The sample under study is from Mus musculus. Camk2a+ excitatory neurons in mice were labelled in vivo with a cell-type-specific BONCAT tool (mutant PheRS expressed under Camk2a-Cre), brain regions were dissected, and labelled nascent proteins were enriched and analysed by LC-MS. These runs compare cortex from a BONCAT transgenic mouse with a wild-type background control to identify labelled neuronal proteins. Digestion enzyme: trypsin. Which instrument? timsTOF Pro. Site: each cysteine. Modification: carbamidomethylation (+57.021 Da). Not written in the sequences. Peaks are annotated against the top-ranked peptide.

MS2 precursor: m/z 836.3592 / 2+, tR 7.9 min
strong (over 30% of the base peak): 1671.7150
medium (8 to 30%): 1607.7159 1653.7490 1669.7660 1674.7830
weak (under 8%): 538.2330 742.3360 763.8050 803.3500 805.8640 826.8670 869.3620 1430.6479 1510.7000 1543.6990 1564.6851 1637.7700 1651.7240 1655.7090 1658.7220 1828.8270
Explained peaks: 869.3620 y7 | 538.2330 b4 | 803.3500 b6 +QH | 763.8050 y12-NH3^2+ | 1671.7150 prec
Possible sequences:
1) KFM(+15.99)DQHPEM(+15.99)DFSK (confidence 60%)
Precursor neutral mass: 1670.704 Da